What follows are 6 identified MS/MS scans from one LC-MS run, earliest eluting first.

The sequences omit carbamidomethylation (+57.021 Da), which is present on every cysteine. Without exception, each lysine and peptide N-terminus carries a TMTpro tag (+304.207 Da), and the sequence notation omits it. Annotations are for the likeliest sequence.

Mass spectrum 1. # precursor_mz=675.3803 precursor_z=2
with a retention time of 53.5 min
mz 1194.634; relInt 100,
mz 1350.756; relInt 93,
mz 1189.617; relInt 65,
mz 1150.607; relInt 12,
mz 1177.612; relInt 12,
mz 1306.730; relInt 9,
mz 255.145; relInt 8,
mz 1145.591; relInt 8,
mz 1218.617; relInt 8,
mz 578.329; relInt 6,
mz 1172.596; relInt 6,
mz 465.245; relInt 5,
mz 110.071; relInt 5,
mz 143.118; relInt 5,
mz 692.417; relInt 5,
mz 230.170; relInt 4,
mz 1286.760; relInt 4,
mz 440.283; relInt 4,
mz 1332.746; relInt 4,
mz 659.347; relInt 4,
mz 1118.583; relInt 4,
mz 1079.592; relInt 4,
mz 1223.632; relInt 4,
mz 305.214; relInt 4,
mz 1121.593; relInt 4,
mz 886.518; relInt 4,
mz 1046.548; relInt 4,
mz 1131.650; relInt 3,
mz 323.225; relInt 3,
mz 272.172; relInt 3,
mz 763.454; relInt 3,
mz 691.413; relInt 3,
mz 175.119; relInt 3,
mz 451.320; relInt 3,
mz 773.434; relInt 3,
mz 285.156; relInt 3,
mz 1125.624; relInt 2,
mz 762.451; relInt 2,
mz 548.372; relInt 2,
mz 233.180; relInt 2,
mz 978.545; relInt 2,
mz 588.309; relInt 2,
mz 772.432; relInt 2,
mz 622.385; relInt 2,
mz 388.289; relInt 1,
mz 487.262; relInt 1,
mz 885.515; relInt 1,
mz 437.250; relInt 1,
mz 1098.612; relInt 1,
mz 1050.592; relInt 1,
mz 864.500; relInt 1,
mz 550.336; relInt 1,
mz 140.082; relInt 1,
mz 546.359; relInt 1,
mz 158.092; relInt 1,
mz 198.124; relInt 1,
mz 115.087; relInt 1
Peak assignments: 175.119: y1 +R, 272.172: y2 +P, 487.262: y5 +GGT, 588.309: y6 +T, 659.347: y7 +A, 772.432: y8 +I, 885.515: y9 +L, 465.245: b1 +C, 578.329: b2 +L, 691.413: b3 +I, 762.451: b4 +A, 158.092: y1-NH3, 255.145: y2-NH3, 437.250: a1, 550.336: a2, 305.214: intact tag
Proposed peptides:
  CLIATGGTPR [90%]
Modified residues: only the fixed ones; Chemical formula: C51[13C]7H101N15[15N]2O17S; Theoretical neutral mass: 1348.7458 Da; Precursor error: +0.2 ppm

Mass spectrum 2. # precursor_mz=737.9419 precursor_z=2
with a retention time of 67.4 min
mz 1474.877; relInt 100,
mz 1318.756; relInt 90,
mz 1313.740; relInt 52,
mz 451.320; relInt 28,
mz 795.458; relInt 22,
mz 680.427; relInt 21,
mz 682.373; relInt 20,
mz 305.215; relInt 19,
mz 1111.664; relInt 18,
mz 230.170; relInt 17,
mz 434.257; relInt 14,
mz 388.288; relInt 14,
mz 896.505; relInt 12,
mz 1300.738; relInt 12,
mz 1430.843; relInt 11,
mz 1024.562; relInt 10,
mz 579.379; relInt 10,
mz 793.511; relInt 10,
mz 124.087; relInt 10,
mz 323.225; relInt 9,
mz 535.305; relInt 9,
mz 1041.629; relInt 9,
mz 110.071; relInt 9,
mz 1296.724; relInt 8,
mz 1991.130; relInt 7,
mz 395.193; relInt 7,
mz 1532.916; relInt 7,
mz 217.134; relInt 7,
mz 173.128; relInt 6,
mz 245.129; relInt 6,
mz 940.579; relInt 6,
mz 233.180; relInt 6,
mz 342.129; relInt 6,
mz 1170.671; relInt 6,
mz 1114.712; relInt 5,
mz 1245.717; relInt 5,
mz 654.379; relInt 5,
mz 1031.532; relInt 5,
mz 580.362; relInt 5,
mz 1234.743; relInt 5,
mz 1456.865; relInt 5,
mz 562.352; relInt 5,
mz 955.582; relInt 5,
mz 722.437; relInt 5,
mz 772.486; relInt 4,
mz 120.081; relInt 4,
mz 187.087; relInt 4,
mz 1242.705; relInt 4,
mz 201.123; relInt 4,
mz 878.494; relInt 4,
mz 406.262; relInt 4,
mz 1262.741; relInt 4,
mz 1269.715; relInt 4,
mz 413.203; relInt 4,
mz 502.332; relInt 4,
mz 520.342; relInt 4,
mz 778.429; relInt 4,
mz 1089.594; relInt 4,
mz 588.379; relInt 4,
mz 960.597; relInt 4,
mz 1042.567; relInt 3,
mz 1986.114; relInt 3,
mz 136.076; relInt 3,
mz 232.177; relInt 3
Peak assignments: 451.320: y1 +K, 579.379: y2 +Q, 680.427: y3 +T, 793.511: y4 +L, 940.579: y5 +F, 1041.629: y6 +T, 434.257: b1 +E, 535.305: b2 +T, 682.373: b3 +F, 795.458: b4 +L, 896.505: b5 +T, 1024.562: b6 +Q, 562.352: y2-NH3, 878.494: b5-H2O, 406.262: a1, 654.379: a3, 1474.877: precursor, 120.081: imm F, 305.215: intact tag
Proposed peptides:
  ETFLTQK [99%]
Modified residues: only the fixed ones; Chemical formula: C55[13C]14H113N11[15N]4O19; Theoretical neutral mass: 1473.8688 Da; Precursor error: +0.3 ppm

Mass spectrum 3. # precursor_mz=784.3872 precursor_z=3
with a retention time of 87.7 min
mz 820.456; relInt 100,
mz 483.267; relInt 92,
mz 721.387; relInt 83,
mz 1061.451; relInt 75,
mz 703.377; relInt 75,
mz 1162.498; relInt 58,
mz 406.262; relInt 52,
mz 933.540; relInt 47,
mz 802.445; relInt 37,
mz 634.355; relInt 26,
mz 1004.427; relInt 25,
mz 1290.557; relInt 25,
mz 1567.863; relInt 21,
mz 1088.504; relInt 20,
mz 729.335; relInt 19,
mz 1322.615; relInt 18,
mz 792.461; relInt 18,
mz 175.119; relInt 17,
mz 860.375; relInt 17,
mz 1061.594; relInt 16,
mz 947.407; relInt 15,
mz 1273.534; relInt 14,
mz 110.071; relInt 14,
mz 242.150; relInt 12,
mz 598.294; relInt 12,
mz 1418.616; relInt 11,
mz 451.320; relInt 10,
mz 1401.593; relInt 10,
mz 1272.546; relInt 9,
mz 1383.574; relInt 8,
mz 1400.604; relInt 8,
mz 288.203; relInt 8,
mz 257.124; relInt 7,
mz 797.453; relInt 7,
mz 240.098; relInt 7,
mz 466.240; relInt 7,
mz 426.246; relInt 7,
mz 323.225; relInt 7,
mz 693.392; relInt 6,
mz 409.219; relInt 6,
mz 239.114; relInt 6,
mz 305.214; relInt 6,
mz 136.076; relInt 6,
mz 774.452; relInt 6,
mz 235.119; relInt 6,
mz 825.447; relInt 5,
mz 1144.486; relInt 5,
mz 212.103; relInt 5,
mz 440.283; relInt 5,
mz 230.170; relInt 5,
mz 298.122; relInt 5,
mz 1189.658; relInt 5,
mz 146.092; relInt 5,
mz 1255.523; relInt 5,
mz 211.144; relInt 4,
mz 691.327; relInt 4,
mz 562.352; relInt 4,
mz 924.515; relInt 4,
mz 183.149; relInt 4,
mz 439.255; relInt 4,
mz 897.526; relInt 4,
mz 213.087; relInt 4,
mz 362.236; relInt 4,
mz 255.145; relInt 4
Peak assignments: 175.119: y1 +R, 426.246: y4 +PGP, 483.267: y5 +G, 598.294: y6 +D, 729.335: y7 +M, 860.375: y8 +M, 947.407: y9 +S, 1004.427: y10 +G, 1061.451: y11 +G, 1162.498: y12 +T, 1290.557: y13 +Q, 1418.616: y14 +Q, 406.262: b1 +T, 634.355: b3 +PM, 721.387: b4 +S, 820.456: b5 +V, 933.540: b6 +L, 1061.594: b7 +Q, 1189.658: b8 +Q, 255.145: y2-NH3, 409.219: y4-NH3, 466.240: y5-NH3, 1144.486: y12-H2O, 1272.546: y13-H2O, 1273.534: y13-NH3, 1400.604: y14-H2O, 1401.593: y14-NH3, 703.377: b4-H2O, 802.445: b5-H2O, 693.392: a4, 792.461: a5, 212.103: int GPG, 242.150: int LQ, 257.124: int QQ, 305.214: intact tag
Proposed peptides:
  TPMSVLQQTGGSMMDGPGPR [99%]
Modified residues: only the fixed ones; Chemical formula: C91[13C]7H164N26[15N]2O32S3; Theoretical neutral mass: 2350.1404 Da; Precursor error: -0.3 ppm

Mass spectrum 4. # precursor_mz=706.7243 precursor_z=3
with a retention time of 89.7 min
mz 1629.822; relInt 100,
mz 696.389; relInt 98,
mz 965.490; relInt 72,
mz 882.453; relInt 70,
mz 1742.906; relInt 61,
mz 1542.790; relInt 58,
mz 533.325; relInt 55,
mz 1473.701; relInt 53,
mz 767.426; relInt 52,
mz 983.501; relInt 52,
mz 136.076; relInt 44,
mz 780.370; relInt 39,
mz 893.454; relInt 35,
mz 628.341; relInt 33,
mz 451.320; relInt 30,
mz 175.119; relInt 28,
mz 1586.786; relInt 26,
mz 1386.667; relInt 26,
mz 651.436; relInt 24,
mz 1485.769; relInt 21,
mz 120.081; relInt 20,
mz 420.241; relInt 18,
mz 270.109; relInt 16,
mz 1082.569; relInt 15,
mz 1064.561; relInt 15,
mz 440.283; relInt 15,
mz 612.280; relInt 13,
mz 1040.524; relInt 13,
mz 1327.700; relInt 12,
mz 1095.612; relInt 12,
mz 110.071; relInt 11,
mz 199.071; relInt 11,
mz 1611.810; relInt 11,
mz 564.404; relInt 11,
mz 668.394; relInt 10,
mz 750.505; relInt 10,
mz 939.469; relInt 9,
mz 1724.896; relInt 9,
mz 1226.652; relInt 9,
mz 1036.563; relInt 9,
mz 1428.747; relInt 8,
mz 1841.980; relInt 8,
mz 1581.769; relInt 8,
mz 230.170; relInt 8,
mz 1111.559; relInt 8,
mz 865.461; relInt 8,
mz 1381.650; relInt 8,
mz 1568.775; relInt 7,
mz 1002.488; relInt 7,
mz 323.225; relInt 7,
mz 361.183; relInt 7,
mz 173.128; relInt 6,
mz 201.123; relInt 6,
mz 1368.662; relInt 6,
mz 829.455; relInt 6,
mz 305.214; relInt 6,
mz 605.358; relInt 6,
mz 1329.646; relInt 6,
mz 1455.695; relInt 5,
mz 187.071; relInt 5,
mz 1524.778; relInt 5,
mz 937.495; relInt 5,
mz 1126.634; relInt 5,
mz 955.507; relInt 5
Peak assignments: 451.320: y1 +K, 564.404: y2 +L, 651.436: y3 +S, 750.505: y4 +V, 612.280: b2 +M(ox)C, 780.370: b4 +PA, 893.454: b5 +I, 1040.524: b6 +F, 1111.559: b7 +A, 1368.662: b9 +QE, 829.455: b5-CH4SO, 865.461: a5, 120.081: imm F, 305.214: intact tag
Proposed peptides:
  M(ox)CPAIFAQEVSLK [99%]
Modified residues: oxidation on M1; Chemical formula: C82[13C]14H158N18[15N]4O26S2; Theoretical neutral mass: 2117.1510 Da; Precursor error: +0.0 ppm

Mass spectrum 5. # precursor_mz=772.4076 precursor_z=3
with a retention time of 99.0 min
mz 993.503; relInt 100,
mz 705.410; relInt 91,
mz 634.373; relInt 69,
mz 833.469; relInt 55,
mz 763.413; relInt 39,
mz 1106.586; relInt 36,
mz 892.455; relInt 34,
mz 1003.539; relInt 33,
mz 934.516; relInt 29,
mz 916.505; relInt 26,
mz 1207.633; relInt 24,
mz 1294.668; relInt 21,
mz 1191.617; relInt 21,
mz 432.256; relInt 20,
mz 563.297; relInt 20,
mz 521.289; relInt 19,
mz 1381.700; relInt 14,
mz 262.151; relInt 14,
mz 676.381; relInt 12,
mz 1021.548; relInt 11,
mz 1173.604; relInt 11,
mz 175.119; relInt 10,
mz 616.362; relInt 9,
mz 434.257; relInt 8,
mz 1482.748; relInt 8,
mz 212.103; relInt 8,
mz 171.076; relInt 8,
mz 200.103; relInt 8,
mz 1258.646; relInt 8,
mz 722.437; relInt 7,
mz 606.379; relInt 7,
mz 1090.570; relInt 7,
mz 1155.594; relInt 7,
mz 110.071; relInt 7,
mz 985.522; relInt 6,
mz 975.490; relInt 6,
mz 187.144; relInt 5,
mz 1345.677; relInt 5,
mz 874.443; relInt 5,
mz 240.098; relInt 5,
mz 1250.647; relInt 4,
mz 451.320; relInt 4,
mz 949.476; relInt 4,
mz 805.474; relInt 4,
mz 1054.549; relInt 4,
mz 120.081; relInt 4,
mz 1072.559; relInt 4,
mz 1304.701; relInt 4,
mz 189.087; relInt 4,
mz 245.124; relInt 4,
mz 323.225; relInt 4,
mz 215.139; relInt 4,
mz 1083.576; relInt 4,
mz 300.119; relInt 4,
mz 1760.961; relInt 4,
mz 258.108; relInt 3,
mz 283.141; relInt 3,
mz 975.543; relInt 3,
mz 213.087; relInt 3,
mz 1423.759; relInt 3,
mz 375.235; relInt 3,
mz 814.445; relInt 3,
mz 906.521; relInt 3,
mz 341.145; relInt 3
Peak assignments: 175.119: y1 +R, 262.151: y2 +S, 375.235: y3 +I, 432.256: y4 +G, 563.297: y5 +M, 676.381: y6 +L, 763.413: y7 +S, 892.455: y8 +E, 993.503: y9 +T, 1106.586: y10 +I, 1207.633: y11 +T, 1294.668: y12 +S, 1381.700: y13 +S, 1482.748: y14 +T, 434.257: b1 +E, 521.289: b2 +S, 634.373: b3 +L, 705.410: b4 +A, 833.469: b5 +Q, 934.516: b6 +T, 1021.548: b7 +S, 1423.759: b11, 245.124: y2-NH3, 874.443: y8-H2O, 975.490: y9-H2O, 616.362: b3-H2O, 916.505: b6-H2O, 1003.539: b7-H2O, 1090.570: b8-H2O, 1191.617: b9-H2O, 1304.701: b10-H2O, 606.379: a3, 805.474: a5, 906.521: a6, 171.076: int TS-H2O, 187.144: int TI-CO, 189.087: int TS, 200.103: int AQ, 215.139: int TI
Proposed peptides:
  ESLAQTSSTITESLMGISR [99%]
Modified residues: only the fixed ones; Chemical formula: C90[13C]7H168N24[15N]2O36S; Theoretical neutral mass: 2314.2011 Da; Precursor error: -0.0 ppm

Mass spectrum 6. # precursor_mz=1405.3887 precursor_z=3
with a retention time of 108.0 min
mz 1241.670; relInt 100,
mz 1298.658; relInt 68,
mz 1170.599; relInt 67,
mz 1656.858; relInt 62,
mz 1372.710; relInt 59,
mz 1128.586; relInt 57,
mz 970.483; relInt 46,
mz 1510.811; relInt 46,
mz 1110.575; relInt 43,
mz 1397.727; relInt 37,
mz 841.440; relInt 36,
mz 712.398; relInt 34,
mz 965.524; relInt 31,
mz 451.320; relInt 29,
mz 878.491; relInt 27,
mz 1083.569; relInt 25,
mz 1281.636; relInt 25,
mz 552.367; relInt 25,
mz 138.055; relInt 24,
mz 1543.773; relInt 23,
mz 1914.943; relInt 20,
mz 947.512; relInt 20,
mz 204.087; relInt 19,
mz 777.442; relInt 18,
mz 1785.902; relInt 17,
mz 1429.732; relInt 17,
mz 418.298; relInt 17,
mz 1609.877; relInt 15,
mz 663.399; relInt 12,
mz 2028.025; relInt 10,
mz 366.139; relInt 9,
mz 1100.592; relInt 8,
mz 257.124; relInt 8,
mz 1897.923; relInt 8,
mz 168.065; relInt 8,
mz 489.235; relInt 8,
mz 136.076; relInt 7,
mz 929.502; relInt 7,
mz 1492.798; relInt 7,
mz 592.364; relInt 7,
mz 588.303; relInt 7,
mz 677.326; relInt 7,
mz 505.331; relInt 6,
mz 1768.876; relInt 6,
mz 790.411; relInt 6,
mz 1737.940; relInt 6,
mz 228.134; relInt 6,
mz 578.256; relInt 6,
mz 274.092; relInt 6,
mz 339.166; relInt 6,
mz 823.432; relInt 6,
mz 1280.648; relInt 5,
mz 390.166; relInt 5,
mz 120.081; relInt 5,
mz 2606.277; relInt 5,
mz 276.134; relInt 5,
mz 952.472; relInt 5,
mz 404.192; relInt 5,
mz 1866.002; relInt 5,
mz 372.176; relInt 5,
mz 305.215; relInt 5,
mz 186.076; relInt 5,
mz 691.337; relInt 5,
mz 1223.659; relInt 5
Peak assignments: 451.320: y1 +K, 552.367: y2 +T, 712.398: y3 +C, 841.440: y4 +E, 970.483: y5 +E, 1083.569: y6 +L, 1170.599: y7 +S, 1298.658: y8 +Q, 1397.727: y9 +V, 1510.811: y10 +L, 1609.877: y11 +V, 1737.940: y12 +Q, 1866.002: y13 +Q, 418.298: b1 +L, 505.331: b2 +S, 592.364: b3 +S, 663.399: b4 +A, 777.442: b5 +N, 878.491: b6 +T, 965.524: b7 +S, 1128.586: b8 +Y, 1241.670: b9 +L, 1372.710: b10 +M, 1429.732: b11 +G, 1543.773: b12 +N, 1656.858: b13 +L, 1785.902: b14 +E, 1914.943: b15 +E, 2028.025: b16 +I, 823.432: y4-H2O, 952.472: y5-H2O, 1280.648: y8-H2O, 1281.636: y8-NH3, 1492.798: y10-H2O, 947.512: b7-H2O, 1110.575: b8-H2O, 1223.659: b9-H2O, 1768.876: b14-NH3, 1897.923: b15-NH3, 1100.592: a8, 228.134: int NL, 257.124: int QQ, 276.134: int FQ, 372.176: int LEE, 404.192: int FQQ, 120.081: imm F, 136.076: imm Y, 305.215: intact tag
Proposed peptides:
  LSSANTSYLMGNLEEISSFQQVLVQSLEECTK [99%]
Modified residues: only the fixed ones; Chemical formula: C170[13C]14H299N41[15N]4O62S2; Theoretical neutral mass: 4213.1420 Da; Precursor error: +0.5 ppm

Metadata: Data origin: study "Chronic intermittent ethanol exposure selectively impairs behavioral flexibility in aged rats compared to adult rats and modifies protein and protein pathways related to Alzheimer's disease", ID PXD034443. Organism of origin: Rattus norvegicus. Experimental condition: material: hippocampus; time: young adult (8 weeks old at start); tmt mix: ethanol gavage and water gavage rats; fraction: 8. The enzyme used for digestion was trypsin. Which instrument? Q Exactive HF.